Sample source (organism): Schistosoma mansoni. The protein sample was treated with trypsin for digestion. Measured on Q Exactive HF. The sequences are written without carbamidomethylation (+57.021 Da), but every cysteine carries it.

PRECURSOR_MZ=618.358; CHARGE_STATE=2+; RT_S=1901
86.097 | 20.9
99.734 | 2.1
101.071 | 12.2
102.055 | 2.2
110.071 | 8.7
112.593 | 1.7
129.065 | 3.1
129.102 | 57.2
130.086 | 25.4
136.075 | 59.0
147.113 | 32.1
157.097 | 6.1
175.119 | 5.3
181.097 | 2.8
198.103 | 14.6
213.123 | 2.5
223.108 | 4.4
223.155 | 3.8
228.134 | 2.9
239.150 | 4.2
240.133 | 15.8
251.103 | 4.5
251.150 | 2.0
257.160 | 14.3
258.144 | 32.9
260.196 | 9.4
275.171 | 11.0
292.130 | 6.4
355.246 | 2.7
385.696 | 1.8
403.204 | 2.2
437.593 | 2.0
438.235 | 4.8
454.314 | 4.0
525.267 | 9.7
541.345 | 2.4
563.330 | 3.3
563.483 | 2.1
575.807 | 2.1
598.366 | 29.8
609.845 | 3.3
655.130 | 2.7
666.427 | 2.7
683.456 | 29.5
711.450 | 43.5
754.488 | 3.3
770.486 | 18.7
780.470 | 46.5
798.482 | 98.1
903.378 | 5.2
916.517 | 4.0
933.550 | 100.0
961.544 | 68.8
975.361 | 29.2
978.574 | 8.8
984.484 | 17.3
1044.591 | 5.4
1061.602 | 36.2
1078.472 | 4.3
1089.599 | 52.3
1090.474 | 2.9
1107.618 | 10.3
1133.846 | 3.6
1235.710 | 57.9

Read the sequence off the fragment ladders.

The precursor's neutral mass is 1234.701 Da, given m/z 618.358 and charge 2+.

Starting from water plus a proton (19.018), the y series reads from the C-terminus:
y1 147.113: +128.095 = K
y2 275.171: +128.058 = Q
y3 438.235: +163.064 = Y
y4 525.267: +87.032 = S
What remains between the final y ion and the whole peptide (MH+)? 710.44 = residues not identified by this step

Stepping through the b ions from the N-terminus, beginning from a proton (1.007):
b ion 355.246: +354.239 = residues not identified by this step
b ion 454.314: +99.068 = V
b ion 541.345: +87.031 = S
b ion 598.366: +57.021 = G
b ion 711.450: +113.084 = L/I
b ion 798.482: +87.032 = S
b ion 961.544: +163.062 = Y
b ion 1089.599: +128.055 = Q
From the last b ion to the whole peptide (MH+ - H2O): 128.10 = K

Sequence with mass gaps: {354.239}VSGLSYQK. Each L may be isoleucine.

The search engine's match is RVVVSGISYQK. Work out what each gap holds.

RVV accounts for the 354.239 gap (calc. 354.238).
The whole peptide comes to 1234.703 Da, against 1234.701 measured.

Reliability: almost certain, 99%
Assignments: y(1) +K at 147.113, y(2) +Q at 275.171, y(3) +Y at 438.235, y(4) +S at 525.267, b(3) +RVV at 355.246, b(4) +V at 454.314, b(5) +S at 541.345, b(6) +G at 598.366, b(7) +I at 711.450, b(8) +S at 798.482, b(9) +Y at 961.544, b(10) +Q at 1089.599, y(1)-18 at 129.102, y(1)-17 at 130.086, y(2)-18 at 257.160, y(2)-17 at 258.144, y(10)-18 at 1061.602, b(2)-17 at 239.150, b(8)-18 at 780.470, a(7) at 683.456, a(8) at 770.486, a(9) at 933.550, precursor-17^2 at 609.845, precursor at 1235.710, int. SY-28 at 223.108, int. SY at 251.103, int. YQ at 292.130, Imm-L/I at 86.097, Imm-Q at 101.071, Imm-Y at 136.075